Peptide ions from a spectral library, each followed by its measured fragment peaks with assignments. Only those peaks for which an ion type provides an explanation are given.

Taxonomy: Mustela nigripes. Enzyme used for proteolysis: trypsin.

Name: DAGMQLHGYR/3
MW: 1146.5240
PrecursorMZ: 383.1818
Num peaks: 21
175.119 34 y1
187.072 25 b2
189.069 17 GM internal
195.088 8 HG internal
223.155 4 LH-CO internal
251.150 8 LH internal
260.106 13 MQ internal
266.636 30 y4^2
317.127 19 GMQ internal
323.178 8 y5^2
338.181 6 y2
378.694 33 y6-NH3^2
387.208 4 y6^2
395.203 77 y3
452.728 10 y7^2
481.236 18 y8^2
515.236 9 y4-NH3
532.262 100 y4
645.348 54 y5
756.381 19 y6-NH3
773.405 41 y6
Posterior probability: 0.99

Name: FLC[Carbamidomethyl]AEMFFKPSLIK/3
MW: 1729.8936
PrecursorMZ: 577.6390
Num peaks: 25
233.165 100 a2
260.196 12 y2
261.160 15 b2
280.167 11 PSL-H2O internal
298.176 21 PSL internal
332.128 9 AEM internal
361.116 66 C[Carbamidomethyl]AE internal
411.260 14 PSLI internal
426.269 11 KPSL internal
460.318 6 y4
492.158 10 C[Carbamidomethyl]AEM internal
539.355 14 y5-H2O
555.825 7 y9^2
557.365 75 y5
611.842 6 y10-NH3^2
620.335 9 y10^2
655.862 12 y11^2
685.461 21 y6
735.880 17 y12^2
792.420 7 y13^2
832.535 32 y7
979.594 41 y8
1110.635 27 y9
1239.689 21 y10
1310.721 12 y11
Posterior probability: 0.99

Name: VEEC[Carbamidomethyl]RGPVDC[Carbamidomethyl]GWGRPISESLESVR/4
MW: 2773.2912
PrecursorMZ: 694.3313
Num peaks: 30
175.119 22 y1
197.128 4 PV internal
201.123 62 a2
229.118 33 b2
254.152 4 GPV internal
361.219 15 y3
414.686 4 b7^2
490.262 17 y4
603.350 6 y5
665.356 25 y12^2
690.383 14 y6
731.310 10 b6
758.394 14 y13^2
758.899 23 y13^2 isotope
786.910 51 y14^2
806.387 31 y21^3
828.368 8 b7
849.404 100 y22^3
858.414 5 y15-NH3^2
866.926 58 y15^2
892.416 85 y23^3
906.462 7 y8
915.435 5 y16-H2O^2
915.925 6 y16-NH3^2
924.441 41 y16^2
927.430 7 b8
1042.465 15 b9
1042.982 5 b18^2
1051.006 8 y19^2
1116.600 19 y10
Posterior probability: 0.99